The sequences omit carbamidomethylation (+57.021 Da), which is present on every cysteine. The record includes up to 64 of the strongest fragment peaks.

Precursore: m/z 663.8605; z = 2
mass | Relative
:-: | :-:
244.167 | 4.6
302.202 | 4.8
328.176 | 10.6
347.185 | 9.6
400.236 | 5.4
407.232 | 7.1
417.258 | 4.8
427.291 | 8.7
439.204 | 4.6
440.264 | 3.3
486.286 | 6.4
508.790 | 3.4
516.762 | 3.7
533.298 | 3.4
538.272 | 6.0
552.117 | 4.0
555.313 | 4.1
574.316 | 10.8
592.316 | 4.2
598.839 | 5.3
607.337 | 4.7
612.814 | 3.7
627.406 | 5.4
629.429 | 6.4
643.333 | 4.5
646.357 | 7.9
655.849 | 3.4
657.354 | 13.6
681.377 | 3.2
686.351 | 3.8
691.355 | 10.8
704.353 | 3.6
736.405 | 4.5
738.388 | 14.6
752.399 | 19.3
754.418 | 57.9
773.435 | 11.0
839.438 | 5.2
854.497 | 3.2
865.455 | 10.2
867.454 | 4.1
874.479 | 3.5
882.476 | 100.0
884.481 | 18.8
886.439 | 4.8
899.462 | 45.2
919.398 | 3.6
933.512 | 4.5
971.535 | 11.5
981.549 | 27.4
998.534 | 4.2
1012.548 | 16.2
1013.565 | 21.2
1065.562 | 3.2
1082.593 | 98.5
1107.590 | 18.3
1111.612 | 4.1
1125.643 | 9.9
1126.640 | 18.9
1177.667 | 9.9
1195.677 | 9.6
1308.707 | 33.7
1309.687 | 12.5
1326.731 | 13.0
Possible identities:
1. MLTVQSIFYPK	very high, 99%
PTMs: none | Explained intensity: 42% | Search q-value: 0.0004 | Precursor neutral mass: 1325.706 Da
Peaks accounted for: [(244.167, "y2"), (407.232, "y3"), (754.418, "y6"), (882.476, "y7"), (981.549, "y8"), (1082.593, "y9"), (1195.677, "y10"), (773.435, "b7"), (736.405, "y6-H2O"), (865.455, "y7-NH3"), (1177.667, "y10-H2O")]
Likely also present: SIILFYNLSQK, charge 2, m/z 663.38; its peaks: b4 427.291, y6 752.399, y7 899.462, y8 1012.548, y9 1125.643

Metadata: The sample comes from Phytophthora nicotianae. The sample: material: zoospore flagella membrane fraction; time: zoospore stage; medium: V8 liquid medium, then 2% water agar for 7 days, zoospores released in water; extract: membrane-enriched (Mem-PER), SDS-PAGE gel band in-gel tryptic digest. Digestion: trypsin. The measurements were made on timsTOF Pro.